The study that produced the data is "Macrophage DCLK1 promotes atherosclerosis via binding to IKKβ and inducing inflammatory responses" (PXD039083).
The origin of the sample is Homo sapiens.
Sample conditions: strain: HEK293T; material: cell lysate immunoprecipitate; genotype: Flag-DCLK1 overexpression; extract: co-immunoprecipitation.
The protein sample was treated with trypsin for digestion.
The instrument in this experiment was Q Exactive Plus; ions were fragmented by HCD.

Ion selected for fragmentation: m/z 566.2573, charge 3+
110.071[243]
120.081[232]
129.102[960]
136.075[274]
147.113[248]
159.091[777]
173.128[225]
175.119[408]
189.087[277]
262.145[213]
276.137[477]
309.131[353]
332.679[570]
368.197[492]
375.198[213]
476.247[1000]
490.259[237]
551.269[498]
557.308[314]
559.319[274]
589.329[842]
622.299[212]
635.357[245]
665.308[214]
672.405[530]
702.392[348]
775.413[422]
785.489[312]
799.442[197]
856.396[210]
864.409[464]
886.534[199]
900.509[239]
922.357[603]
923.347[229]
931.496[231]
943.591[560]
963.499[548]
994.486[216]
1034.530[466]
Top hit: HGNPEEEEWLTAER (probable, 90%)
Modifications: none | Formula: C72H105N21O27 | Theoretical neutral mass: 1695.7489 Da | Explained intensity: 31% | Source protein: Ubiquitin carboxyl-terminal hydrolase 9X (USP9X, Q93008) | Location: 372-385 | Measured neutral mass: 1695.750 Da
Explained peaks:
175.119	y1 +R
375.198	y3 +AE
476.247	y4 +T
589.329	y5 +L
775.413	y6 +W
309.131	b3 +HGN
922.357	b8
110.071	immonium H
159.091	immonium W